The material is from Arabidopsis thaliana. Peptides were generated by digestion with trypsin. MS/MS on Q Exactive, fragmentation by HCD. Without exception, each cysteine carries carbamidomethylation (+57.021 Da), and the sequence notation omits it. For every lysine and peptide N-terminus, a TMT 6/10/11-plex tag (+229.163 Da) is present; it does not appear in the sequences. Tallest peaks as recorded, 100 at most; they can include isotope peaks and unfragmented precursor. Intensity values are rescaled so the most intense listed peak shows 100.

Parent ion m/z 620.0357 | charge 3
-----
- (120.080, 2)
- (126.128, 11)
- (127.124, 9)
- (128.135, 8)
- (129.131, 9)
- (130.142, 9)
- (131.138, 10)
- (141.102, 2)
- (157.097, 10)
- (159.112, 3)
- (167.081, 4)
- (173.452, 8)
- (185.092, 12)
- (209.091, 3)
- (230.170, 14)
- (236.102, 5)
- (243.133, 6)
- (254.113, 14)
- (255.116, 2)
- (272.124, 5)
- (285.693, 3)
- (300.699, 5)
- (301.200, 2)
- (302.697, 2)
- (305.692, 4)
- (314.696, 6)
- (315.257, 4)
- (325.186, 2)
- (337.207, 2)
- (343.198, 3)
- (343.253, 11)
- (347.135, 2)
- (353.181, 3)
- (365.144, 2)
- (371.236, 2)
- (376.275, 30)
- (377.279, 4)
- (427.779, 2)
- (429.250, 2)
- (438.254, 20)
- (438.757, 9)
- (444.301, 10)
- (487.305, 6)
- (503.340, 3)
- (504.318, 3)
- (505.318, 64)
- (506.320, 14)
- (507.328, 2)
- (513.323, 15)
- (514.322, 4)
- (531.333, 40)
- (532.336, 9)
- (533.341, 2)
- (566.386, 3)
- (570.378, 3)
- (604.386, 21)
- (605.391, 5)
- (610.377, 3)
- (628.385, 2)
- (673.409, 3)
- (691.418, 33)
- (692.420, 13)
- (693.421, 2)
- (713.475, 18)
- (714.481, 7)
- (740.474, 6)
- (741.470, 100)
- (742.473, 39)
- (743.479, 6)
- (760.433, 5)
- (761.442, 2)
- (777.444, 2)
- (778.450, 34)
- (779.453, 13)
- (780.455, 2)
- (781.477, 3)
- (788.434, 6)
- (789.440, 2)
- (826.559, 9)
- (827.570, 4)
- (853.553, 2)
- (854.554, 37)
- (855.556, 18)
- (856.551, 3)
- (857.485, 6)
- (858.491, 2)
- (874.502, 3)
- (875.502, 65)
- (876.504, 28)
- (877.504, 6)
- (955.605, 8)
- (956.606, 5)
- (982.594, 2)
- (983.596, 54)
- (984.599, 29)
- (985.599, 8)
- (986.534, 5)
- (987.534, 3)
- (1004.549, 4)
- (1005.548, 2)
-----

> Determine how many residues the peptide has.
It contains 13 residues.

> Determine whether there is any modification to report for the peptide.
Modifications to report: none.

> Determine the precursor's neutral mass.
The expression (m/z − 1.00728) × 3 evaluates to 1857.085 Da.

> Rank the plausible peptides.
ITSPLLEPSSVEK
Certainty: 99%

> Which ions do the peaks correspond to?
376.28: y1
505.32: y2
604.39: y3
302.70: y3^2
691.42: y4
778.45: y5
875.50: y6
438.25: y6^2
1004.55: y7
343.25: b1
444.30: b2
531.33: b3
628.39: b4
741.47: b5
854.55: b6
983.60: b7
487.31: y2-18
673.41: y4-18
337.21: y4-18^2
760.43: y5-18
857.49: y6-18
429.25: y6-18^2
986.53: y7-18
513.32: b3-18
610.38: b4-18
315.26: a1
503.34: a3
713.48: a5
826.56: a6
955.61: a7
157.10: internal-SP-28
167.08: internal-SP-18
185.09: internal-SP
243.13: internal-LE
254.11: internal-PSS-18
272.12: internal-PSS
230.17: intact tag
126.13: reporter ion
127.12: reporter ion
128.14: reporter ion
129.13: reporter ion
130.14: reporter ion
131.14: reporter ion
255.12: internal-PSS-18 M+1
377.28: y1 M+1
438.76: y6^2 M+1
506.32: y2 M+1
507.33: y2 M+2
514.32: b3-18 M+1
532.34: b3 M+1
533.34: b3 M+2
605.39: y3 M+1
692.42: y4 M+1
693.42: y4 M+2
714.48: a5 M+1
742.47: b5 M+1
743.48: b5 M+2
761.44: y5-18 M+1
779.45: y5 M+1
780.46: y5 M+2
827.57: a6 M+1
855.56: b6 M+1
858.49: y6-18 M+1
876.50: y6 M+1
877.50: y6 M+2
956.61: a7 M+1
984.60: b7 M+1
985.60: b7 M+2
987.53: y7-18 M+1
1005.55: y7 M+1

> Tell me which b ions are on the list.
b1, b2, b3, b4, b5, b6 and b7.

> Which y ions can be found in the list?
y1, y2, y3, y4, y5, y6 and y7.